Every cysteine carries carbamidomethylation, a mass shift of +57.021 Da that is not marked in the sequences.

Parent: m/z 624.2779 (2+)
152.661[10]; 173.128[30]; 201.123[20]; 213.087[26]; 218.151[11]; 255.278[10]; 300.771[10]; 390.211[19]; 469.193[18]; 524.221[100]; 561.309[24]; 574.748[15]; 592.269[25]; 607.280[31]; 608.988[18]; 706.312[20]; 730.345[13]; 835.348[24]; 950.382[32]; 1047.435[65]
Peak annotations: y10^2 524.221, y10 1047.435, y9 950.382, a2 173.128, int(PD) 213.087, y6 592.269, y8 835.348, b2 201.123, y7 706.312, y4 390.211, y11^2 574.748
Match: VTPDENSDGTGR
How sure: almost certain
Runners-up: none close
Mods: none; Monoisotopic mass: 1246.5426 Da; Intensity explained: 72%; Backbone bonds with an ion: 7 of 11; Stretches of unproven order: S7-D8, G9-R12

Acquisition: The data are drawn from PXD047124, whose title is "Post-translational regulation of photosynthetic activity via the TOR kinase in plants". Taxon: Nicotiana benthamiana. Recorded for this sample: material: leaf; treatment: biotin labelling; time: 30 min; extract: streptavidin enrichment of biotinylated proteins. enzyme=trypsin. Spectra from Q Exactive, fragmentation method HCD.